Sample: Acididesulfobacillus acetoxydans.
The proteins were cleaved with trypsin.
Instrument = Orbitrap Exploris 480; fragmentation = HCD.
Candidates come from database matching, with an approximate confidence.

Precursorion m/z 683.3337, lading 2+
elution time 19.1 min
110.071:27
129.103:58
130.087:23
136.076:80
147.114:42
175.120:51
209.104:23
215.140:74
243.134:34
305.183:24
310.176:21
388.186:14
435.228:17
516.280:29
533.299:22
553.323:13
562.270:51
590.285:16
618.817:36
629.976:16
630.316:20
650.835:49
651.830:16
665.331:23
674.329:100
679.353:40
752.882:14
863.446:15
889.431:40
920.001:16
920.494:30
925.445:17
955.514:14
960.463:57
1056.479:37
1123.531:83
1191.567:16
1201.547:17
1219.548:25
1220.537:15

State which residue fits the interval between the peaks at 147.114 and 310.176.
With a residue mass of 163.063, tyrosine (Y) matches the gap of 163.062.

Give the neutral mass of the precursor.
First m/z − 1.00728, then × 2: 1364.653 Da.

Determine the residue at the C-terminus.
Lysine, K.

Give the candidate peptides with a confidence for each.
ELYAYREMYK, 99%

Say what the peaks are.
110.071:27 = ?
129.103:58 = y1-H2O
130.087:23 = y1-NH3
136.076:80 = immonium Y
147.114:42 = y1
175.120:51 = ?
209.104:23 = ?
215.140:74 = a2
243.134:34 = b2
305.183:24 = ?
310.176:21 = y2
388.186:14 = b3-H2O
435.228:17 = ?
516.280:29 = ?
533.299:22 = ?
553.323:13 = ?
562.270:51 = y8^2+
590.285:16 = ?
618.817:36 = y9^2+
629.976:16 = ?
630.316:20 = ?
650.835:49 = ?
651.830:16 = ?
665.331:23 = ?
674.329:100 = precursor-H2O^2+
679.353:40 = ?
752.882:14 = ?
863.446:15 = ?
889.431:40 = y6
920.001:16 = ?
920.494:30 = ?
925.445:17 = b7
955.514:14 = ?
960.463:57 = y7
1056.479:37 = b8
1123.531:83 = y8
1191.567:16 = ?
1201.547:17 = b9-H2O
1219.548:25 = b9
1220.537:15 = ?

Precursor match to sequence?
m/z (calc) = 683.3290; error = +6.9 ppm.